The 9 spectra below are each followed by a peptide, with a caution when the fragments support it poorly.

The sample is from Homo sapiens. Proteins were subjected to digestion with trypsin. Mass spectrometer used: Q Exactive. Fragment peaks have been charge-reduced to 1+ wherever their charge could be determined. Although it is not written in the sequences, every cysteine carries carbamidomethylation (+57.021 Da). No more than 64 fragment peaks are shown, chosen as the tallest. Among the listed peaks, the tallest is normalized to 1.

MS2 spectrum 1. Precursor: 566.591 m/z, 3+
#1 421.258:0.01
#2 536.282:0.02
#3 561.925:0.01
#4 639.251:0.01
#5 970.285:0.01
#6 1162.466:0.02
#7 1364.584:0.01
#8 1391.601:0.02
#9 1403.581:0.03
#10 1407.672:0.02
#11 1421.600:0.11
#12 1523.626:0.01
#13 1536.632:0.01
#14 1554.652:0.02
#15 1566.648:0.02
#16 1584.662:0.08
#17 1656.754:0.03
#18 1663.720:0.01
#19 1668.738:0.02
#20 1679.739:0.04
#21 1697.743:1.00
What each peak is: 421.26 [y3] | 536.28 [y4] | 1162.47 [b11] | 1364.58 [y12] | 1403.58 [y13-H2O] | 1421.60 [y13] | 1523.63 [b14] | 1566.65 [y14-H2O] | 1584.66 [y14] | 1697.74 [prec]
Proposed peptides:
  LYGPSSVSFADDFVR with a potassium ion in place of a proton (+37.956 Da) (unlocalised) (confidence 40%)

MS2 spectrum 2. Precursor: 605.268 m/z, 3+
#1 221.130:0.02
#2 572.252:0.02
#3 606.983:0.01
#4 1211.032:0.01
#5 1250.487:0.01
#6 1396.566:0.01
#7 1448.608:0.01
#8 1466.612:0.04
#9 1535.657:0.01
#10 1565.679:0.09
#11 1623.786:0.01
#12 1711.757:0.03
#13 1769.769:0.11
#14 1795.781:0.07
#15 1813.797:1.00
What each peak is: 221.13 [a2] | 1250.49 [b10] | 1448.61 [y11-H2O] | 1466.61 [y11] | 1565.68 [y12] | 1813.80 [prec]
Proposed peptides:
  TFVEESIYNEFLER with a calcium ion in place of two protons (+37.947 Da) (unlocalised) (confidence 40%)

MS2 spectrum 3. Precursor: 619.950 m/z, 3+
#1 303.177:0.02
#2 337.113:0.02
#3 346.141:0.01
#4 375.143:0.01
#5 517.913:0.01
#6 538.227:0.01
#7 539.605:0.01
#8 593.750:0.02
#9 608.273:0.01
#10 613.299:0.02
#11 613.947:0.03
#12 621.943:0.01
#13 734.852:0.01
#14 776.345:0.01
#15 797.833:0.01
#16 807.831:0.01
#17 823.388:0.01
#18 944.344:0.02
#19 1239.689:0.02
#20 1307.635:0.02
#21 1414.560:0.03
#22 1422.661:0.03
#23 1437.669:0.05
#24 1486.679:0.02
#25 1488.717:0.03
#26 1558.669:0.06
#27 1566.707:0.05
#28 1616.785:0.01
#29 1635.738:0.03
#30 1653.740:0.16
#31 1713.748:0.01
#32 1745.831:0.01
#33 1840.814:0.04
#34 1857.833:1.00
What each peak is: 613.95 [prec-H2O+++] | 944.34 [b8] | 1414.56 [b12] | 1566.71 [y13] | 1635.74 [y14-H2O] | 1653.74 [y14] | 1857.83 [prec]
Proposed peptides:
  GFSEGLWEIENNPTVK plus a calcium ion in place of two protons (+37.947 Da), site not determined (confidence 40%)

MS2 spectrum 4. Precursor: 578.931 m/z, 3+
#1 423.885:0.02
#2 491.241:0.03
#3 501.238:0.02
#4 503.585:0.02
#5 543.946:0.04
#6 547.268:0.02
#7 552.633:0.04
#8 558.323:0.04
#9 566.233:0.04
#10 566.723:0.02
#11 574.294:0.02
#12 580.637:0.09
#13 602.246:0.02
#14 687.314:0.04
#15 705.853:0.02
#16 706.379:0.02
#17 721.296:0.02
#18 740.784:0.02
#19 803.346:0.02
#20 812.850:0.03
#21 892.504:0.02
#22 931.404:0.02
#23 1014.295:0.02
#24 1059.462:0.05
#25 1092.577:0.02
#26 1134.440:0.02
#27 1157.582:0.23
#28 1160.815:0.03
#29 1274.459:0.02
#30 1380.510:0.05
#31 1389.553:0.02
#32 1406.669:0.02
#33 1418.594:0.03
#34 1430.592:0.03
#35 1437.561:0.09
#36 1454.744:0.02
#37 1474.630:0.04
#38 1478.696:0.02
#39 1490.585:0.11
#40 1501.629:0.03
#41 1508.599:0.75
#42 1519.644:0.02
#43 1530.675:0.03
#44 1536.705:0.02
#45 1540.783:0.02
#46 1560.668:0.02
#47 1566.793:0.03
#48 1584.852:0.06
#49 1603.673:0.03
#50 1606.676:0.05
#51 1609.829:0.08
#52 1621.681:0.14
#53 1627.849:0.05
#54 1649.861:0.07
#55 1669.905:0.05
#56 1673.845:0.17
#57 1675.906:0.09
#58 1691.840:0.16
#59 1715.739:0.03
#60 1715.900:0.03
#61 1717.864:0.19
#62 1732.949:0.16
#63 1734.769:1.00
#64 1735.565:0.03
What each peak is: nothing assigned
Proposed peptides: unknown

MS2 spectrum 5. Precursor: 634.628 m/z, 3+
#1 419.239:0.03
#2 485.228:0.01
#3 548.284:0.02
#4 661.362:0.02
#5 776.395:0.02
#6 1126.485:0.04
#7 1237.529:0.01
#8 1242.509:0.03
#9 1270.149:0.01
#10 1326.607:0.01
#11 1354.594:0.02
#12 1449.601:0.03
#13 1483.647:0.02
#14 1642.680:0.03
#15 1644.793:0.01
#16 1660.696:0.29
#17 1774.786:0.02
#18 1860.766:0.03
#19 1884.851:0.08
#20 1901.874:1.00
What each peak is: 419.24 [y3] | 548.28 [y4] | 661.36 [y5] | 776.40 [y6] | 1126.49 [b9] | 1237.53 [y9] | 1326.61 [a11] | 1354.59 [b11] | 1449.60 [y11] | 1483.65 [b12] | 1642.68 [y13-H2O] | 1660.70 [y13] | 1901.87 [prec]
Proposed peptides:
  KIPNPDFFEDLEPFR plus a calcium ion in place of two protons (+37.947 Da), site not determined (confidence 90%)

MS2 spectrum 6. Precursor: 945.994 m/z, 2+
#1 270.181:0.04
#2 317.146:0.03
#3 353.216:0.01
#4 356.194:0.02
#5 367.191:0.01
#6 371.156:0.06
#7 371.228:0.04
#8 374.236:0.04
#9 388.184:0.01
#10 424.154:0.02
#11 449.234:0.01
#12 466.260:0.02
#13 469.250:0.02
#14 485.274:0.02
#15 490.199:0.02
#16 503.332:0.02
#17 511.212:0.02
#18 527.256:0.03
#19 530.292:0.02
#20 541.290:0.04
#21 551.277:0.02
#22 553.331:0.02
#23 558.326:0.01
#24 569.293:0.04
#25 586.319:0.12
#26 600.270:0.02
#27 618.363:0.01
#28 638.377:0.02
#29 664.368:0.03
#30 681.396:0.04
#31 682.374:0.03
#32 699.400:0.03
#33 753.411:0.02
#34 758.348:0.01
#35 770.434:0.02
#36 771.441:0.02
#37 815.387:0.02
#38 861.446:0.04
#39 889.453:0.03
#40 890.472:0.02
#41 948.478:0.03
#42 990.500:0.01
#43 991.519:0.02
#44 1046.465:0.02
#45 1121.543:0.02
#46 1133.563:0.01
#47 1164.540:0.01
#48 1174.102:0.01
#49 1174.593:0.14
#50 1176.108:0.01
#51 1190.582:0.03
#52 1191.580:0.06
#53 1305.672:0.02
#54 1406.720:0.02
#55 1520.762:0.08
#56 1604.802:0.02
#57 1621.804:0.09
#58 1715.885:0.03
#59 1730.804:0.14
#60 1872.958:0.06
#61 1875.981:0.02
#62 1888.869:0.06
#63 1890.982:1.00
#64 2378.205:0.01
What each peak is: 270.18 [b3] | 317.15 [TNT internal] | 353.22 [b4-H2O] | 371.23 [b4] | 374.24 [y3] | 485.27 [b5] | 558.33 [a6] | 569.29 [b6-NH3] | 586.32 [b6] | 681.40 [b7-H2O] | 682.37 [b7-NH3] | 699.40 [b7] | 753.41 [b8-NH3] | 770.43 [b8] | 889.45 [y7] | 990.50 [y8] | 1121.54 [y9] | 1174.59 [y10-H2O] | 1305.67 [y11] | 1406.72 [y12] | 1520.76 [y13] | 1604.80 [y14-NH3] | 1621.80 [y14] | 1890.98 [prec]
Proposed peptides:
  GLVTNTLAMTEEEKNIK (confidence 99%)
Modifications: none | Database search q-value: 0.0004 | Stretches of unproven order: G1-V3, E11-K14, N15-K17

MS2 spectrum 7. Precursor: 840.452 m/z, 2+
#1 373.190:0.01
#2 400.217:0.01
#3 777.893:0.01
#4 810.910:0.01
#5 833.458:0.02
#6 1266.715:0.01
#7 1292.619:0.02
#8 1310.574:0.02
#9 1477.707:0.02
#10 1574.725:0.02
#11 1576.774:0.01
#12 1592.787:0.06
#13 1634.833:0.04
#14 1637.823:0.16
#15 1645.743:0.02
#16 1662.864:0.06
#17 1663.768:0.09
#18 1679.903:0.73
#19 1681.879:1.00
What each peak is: 1266.72 [y11] | 1292.62 [b12] | 1679.90 [prec]
Proposed peptides:
  GQVEHLQQETAALKK (confidence 60%)

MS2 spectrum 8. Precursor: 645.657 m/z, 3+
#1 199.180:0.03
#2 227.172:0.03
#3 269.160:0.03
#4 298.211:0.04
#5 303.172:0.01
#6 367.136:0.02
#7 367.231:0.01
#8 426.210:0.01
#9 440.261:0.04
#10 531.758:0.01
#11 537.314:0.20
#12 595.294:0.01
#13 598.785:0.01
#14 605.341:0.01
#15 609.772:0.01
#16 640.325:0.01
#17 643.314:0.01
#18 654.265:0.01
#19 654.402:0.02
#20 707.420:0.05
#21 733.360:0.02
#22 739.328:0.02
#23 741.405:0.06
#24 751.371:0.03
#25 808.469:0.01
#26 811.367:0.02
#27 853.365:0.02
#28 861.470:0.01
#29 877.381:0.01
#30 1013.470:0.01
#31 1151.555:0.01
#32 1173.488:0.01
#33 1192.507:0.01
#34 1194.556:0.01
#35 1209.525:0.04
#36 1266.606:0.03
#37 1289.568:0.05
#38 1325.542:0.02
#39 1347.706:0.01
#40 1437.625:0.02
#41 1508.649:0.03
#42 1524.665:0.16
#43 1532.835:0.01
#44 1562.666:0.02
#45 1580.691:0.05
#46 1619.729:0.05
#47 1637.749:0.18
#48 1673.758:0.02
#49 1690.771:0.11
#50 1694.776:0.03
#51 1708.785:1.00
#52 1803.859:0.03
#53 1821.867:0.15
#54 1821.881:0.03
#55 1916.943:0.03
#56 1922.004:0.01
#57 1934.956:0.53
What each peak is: 199.18 [a2] | 227.17 [b2] | 298.21 [b3] | 654.27 [y11-NH3++] | 741.41 [y6] | 1194.56 [b11] | 1209.53 [y10] | 1437.63 [y12] | 1524.67 [y13] | 1619.73 [y14-H2O] | 1637.75 [y14] | 1690.77 [y15-H2O] | 1708.79 [y15] | 1803.86 [y16-H2O] | 1821.87 [y16] | 1934.96 [prec]
Proposed peptides:
  LIALSIDSVEDHLAWSK with a calcium ion in place of two protons (+37.947 Da) (unlocalised) (confidence 40%)

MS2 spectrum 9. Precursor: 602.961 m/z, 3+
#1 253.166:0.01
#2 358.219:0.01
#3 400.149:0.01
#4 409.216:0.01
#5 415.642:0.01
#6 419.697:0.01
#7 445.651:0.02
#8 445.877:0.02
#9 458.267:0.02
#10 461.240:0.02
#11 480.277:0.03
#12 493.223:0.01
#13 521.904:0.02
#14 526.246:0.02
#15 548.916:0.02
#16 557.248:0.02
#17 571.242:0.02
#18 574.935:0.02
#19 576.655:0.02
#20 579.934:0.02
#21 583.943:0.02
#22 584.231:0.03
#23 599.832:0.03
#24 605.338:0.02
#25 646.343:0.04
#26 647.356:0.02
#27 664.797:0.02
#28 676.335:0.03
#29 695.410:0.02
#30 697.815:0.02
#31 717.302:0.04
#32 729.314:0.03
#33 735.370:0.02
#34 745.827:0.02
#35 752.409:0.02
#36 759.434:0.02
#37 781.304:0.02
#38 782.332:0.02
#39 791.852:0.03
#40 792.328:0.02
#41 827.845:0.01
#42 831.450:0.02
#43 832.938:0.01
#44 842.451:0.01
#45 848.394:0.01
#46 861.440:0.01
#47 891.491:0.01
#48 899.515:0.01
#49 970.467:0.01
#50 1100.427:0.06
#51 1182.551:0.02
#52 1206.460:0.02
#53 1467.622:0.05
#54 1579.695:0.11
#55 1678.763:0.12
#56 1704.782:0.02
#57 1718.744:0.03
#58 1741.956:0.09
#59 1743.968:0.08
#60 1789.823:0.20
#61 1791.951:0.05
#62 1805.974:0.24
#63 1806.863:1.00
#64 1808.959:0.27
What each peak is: 419.70 [b7++] | 480.28 [y4] | 745.83 [b13++] | 1579.70 [y14] | 1678.76 [y15] | 1806.86 [prec]
Proposed peptides:
  KVIGIECSSISDYAVK with a calcium ion in place of two protons (+37.947 Da) (unlocalised) (confidence 40%)